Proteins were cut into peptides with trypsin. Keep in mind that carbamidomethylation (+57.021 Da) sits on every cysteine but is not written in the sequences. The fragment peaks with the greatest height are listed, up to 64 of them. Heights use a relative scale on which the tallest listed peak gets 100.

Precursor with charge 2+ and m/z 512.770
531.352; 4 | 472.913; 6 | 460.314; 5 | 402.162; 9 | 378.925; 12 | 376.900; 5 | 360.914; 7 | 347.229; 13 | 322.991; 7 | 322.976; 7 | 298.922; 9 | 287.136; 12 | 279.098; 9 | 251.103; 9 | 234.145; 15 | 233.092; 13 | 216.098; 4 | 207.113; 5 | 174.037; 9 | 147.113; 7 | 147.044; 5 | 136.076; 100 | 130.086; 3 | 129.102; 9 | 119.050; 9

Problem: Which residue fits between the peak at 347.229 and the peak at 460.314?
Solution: Measured gap 113.085 versus residue mass 113.084: a match to leucine or isoleucine (L/I).

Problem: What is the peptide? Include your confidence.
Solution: YDTNALLSK (confidence 90%)

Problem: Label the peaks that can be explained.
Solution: imm(Y) at 136.076 | y2 at 234.145 | y3 at 347.229 | internal TNA at 287.136 | y1-H2O at 129.102 | internal DTNA at 402.162 | b2 at 279.098 | a2 at 251.103 | y1 at 147.113 | y4 at 460.314 | internal TN at 216.098 | y5 at 531.352 | y1-NH3 at 130.086

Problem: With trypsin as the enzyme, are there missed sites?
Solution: No missed sites.

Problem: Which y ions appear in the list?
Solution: y1, y2, y3, y4 and y5.

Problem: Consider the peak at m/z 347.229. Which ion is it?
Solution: Peak m/z 347.229 -> y3: the last 3 residues (LSK), charge 1+.

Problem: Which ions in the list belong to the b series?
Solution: b2.